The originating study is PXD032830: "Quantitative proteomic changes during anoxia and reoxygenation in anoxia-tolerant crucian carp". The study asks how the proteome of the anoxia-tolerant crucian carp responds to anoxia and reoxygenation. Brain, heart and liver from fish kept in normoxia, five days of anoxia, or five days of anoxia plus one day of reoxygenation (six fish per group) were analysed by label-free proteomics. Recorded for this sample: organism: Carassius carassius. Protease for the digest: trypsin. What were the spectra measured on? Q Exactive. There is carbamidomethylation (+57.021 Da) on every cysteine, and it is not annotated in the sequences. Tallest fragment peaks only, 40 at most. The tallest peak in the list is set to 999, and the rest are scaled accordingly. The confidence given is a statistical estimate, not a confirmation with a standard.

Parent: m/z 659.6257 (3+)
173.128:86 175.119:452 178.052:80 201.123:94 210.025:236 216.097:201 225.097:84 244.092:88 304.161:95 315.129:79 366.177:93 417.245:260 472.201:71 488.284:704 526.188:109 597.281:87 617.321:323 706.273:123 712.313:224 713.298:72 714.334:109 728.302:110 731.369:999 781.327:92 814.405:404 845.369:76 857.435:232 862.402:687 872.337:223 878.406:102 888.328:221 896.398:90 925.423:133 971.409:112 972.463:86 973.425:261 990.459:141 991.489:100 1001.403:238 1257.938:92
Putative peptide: SQM(ox)HLDCVQMNEALER (high, 90%) / SQMHLDCVQM(ox)NEALER (very low, 5%)
Modified residues: oxidation on M3
Calculated mass: 1975.8550 Da
Explained intensity: 62%
Annotated peaks for the first candidate: y1 = 175.119 | b2 = 216.097 | int. NE = 244.092 | y2 = 304.161 | int. NEA = 315.129 | int. HLD = 366.177 | y3 = 417.245 | y4 = 488.284 | y5 = 617.321 | y6-NH3 = 714.334 | b6 = 728.302 | y6 = 731.369 | y7-NH3 = 845.369 | y7 = 862.402 | b7 = 888.328 | y8-H2O = 972.463 | y8-NH3 = 973.425 | y8 = 990.459